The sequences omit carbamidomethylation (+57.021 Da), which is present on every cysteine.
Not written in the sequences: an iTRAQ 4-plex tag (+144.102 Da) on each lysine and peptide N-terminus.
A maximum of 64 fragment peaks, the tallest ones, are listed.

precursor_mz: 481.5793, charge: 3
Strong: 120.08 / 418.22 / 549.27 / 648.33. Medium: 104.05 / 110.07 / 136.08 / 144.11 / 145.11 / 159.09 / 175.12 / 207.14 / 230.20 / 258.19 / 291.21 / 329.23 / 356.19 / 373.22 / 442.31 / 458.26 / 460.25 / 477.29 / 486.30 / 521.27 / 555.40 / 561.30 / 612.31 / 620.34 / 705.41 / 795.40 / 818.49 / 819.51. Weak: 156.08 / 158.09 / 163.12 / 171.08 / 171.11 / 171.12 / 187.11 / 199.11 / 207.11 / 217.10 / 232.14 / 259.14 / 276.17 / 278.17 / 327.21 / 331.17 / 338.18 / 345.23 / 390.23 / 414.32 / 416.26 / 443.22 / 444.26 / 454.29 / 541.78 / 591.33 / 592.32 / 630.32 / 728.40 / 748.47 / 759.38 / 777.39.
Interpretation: ICMVFSTSPTR
Match confidence: 99%
Next best: none
Modifications: only the fixed ones | Bonds covered: 10 of 10 | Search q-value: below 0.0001 | From protein: Calcium and integrin-binding protein 1 (Cib1, Q9Z0F4) | Residues: 73-83 | Taxon: Mus musculus
Ion assignments:
imm(M)	104.05
imm(F)	120.08
intact tag	145.11
y(1)-NH3	158.09
internal PT-CO	171.11
y(1)	175.12
y(3)^2	187.11
internal PT	199.11
a(1)	230.20
b(1)	258.19
y(2)-NH3	259.14
y(2)	276.17
y(3)-NH3	356.19
y(3)	373.22
a(2)	390.23
b(2)	418.22
y(4)-NH3	443.22
y(4)	460.25
a(3)	521.27
b(3)	549.27
y(5)	561.30
a(4)	620.34
b(4)-H2O	630.32
b(4)	648.33
b(5)-H2O	777.39
b(5)	795.40

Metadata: Species sampled: Mus musculus. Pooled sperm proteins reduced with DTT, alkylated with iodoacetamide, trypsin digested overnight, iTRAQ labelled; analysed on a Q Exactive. Recorded for this sample: material: sperm; itraq mix: Cmtm4 knockout and wild type. Enzymatic digestion was performed using trypsin. The instrument used was Q Exactive.